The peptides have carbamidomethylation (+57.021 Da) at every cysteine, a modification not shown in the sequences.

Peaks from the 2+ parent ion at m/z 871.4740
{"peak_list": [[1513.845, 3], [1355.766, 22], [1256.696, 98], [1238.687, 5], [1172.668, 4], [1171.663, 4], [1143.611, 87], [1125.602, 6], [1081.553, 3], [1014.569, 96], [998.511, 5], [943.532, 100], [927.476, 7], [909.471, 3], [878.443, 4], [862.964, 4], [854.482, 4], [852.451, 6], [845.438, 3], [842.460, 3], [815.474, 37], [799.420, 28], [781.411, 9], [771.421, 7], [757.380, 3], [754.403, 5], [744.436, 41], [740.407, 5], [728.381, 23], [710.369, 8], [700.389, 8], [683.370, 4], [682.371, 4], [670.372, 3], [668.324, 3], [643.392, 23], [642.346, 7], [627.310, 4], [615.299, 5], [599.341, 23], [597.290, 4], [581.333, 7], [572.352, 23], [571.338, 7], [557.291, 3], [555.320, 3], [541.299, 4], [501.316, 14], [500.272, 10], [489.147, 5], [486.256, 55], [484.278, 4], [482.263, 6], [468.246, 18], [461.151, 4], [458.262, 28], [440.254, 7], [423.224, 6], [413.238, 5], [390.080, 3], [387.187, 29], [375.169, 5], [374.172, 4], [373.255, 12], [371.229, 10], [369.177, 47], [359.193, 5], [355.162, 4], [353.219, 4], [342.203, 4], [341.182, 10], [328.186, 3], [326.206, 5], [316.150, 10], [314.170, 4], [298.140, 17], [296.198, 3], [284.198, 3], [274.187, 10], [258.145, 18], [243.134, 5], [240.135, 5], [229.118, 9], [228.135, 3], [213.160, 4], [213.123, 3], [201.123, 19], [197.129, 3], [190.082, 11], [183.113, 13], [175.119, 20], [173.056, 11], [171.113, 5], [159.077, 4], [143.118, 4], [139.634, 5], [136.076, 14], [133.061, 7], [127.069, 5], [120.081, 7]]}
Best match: N(deam)LSAVLEAAGATAAQVVR
Conf.: 99%
Mods: deamidation on N1; Formula: C74H128N22O26; Precursor mass error: -2.0 ppm; Intensity explained: 81%; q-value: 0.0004
Matched peaks: internal-AV-28 (143.12); internal-SA (159.08); internal-AV (171.11); y1 (175.12); a2 (201.12); internal-VL (213.16); internal-QV (228.14); b2 (229.12); internal-SAV-18 (240.14); internal-LE (243.13); internal-SAV (258.15); y2 (274.19); internal-AVL (284.20); b3-18 (298.14); internal-LEA (314.17); b3 (316.15); internal-VLE (342.20); a4 (359.19); b4-18 (369.18); internal-LSAV (371.23); y3 (373.26); b4 (387.19); internal-AVLE (413.24); a5 (458.26); b5-18 (468.25); b5 (486.26); y4 (501.32); y5-17 (555.32); y5 (572.35); b6-18 (581.33); b6 (599.34); y6 (643.39); a7 (700.39); b7-18 (710.37); b7 (728.38); y7 (744.44); a8 (771.42); b8-18 (781.41); b8 (799.42); y8 (815.47); b9-18 (852.45); y9-18 (854.48); precursor-17(2+) (862.96); b10-18 (909.47); b10 (927.48); y10 (943.53); b11 (998.51); y11 (1014.57); b12-18 (1081.55); y12-18 (1125.60); y12 (1143.61); y13-18 (1238.69); y13 (1256.70); y14 (1355.77); y16 (1513.85)

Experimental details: Experimental condition: organism: Synechococcus; treatment: cyanophage infection. Protein cleavage by trypsin. The measurements used Q Exactive as the mass spectrometer and HCD for fragmentation.